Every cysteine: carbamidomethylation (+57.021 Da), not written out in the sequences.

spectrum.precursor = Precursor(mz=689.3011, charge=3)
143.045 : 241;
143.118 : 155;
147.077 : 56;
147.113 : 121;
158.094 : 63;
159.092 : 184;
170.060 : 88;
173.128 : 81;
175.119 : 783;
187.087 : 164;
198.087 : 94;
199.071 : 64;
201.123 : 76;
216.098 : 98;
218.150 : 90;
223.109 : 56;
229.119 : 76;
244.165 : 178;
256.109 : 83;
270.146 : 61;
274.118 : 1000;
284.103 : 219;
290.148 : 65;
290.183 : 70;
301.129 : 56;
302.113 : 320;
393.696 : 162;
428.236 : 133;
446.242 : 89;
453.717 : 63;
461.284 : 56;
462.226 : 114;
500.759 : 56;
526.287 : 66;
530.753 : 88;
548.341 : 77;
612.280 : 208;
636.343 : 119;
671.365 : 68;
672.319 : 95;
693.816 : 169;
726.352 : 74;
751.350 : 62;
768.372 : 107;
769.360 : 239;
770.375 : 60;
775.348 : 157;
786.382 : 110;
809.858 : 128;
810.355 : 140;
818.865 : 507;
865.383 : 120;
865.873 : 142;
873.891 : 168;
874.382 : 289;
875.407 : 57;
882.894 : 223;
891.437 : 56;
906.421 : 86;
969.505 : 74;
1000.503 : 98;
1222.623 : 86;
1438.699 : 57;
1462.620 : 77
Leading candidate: DWQSYYYHHPQDRDR
Reliability: 99%
Not ruled out: none
Molecular formula: C92H120N28O28
Share of listed intensity explained: 66%
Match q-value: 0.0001
Neutral mass: 2064.881 Da
Fragment matches: 158.094 (y1-NH3) | 159.092 (immonium W) | 175.119 (y1) | 198.087 (int QS-H2O) | 216.098 (int QS) | 274.118 (a2) | 284.103 (b2-H2O) | 290.148 (y2) | 301.129 (int YH) | 302.113 (b2) | 393.696 (y6^2) | 428.236 (y3-H2O) | 446.242 (y3) | 453.717 (y7-NH3^2) | 462.226 (y7^2) | 530.753 (y8^2) | 612.280 (y9^2) | 693.816 (y10^2) | 768.372 (y6-H2O) | 769.360 (y6-NH3) | 775.348 (y11^2) | 786.382 (y6) | 809.858 (y12-H2O^2) | 810.355 (y12-NH3^2) | 818.865 (y12^2) | 873.891 (y13-H2O^2) | 874.382 (y13-NH3^2) | 882.894 (y13^2) | 906.421 (y7-NH3)

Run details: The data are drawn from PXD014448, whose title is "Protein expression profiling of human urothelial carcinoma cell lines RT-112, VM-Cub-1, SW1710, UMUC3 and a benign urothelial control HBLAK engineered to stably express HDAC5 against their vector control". The sample was obtained from Homo sapiens. Experimental condition: strain: HBLAK; material: cultured cells; genotype: empty vector control; health: benign urothelial; medium: CnT-Prime epithelial culture medium. The enzyme used for digestion was trypsin. MS/MS on Q Exactive, fragmentation by HCD.